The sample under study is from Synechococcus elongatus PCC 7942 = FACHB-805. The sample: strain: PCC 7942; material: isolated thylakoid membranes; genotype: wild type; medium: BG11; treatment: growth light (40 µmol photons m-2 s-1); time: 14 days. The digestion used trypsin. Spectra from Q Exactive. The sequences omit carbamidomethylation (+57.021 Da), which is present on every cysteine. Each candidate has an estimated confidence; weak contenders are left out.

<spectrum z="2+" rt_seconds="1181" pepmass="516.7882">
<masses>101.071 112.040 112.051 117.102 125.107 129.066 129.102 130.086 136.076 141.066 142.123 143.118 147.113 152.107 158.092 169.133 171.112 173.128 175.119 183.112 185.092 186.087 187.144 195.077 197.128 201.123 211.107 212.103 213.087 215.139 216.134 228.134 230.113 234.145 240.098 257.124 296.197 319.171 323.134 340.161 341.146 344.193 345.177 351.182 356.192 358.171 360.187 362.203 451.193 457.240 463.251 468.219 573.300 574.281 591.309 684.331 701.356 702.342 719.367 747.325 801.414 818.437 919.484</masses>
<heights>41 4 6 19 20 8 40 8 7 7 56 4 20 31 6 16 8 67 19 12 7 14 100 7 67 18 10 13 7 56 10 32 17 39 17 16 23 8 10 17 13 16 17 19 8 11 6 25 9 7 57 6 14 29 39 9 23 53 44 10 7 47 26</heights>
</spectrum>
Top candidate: LTVQQTQSK (confidence 99%)
Modified residues: none | Chemical formula: C43H77N13O16 | Calculated mass: 1031.5611 Da | Precursor mass error: +0.7 ppm | Share of listed intensity explained: 76% | Cleavages seen: 8 of 8 | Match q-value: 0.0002 | Residues the ladder does not order: none
Fragment annotation: 187.14: a2; 197.13: b2-H2O; 173.13: int(TV-CO); 463.25: y4; 215.14: b2; 702.34: y6-NH3; 818.44: y7; 719.37: y6; 101.07: imm(Q); 129.10: y1-H2O; 234.15: y2; 591.31: y5; 228.13: int(VQ); 574.28: y5-NH3; 919.48: y8; 362.20: y3; 296.20: b3-H2O; 701.36: y6-H2O; 147.11: y1; 351.18: y6-H2O 2+; 201.12: int(TV); 230.11: int(QT); 340.16: int(QQT-H2O); 345.18: y3-NH3; 257.12: int(QQ); 344.19: y3-H2O; 573.30: y5-H2O; 212.10: int(QT-H2O); 183.11: int(TV-H2O); 358.17: int(QQT); 216.13: y2-H2O; 130.09: y1-NH3; 356.19: int(VQQ); 801.41: y7-NH3; 457.24: int(TVQQ); 360.19: y6 2+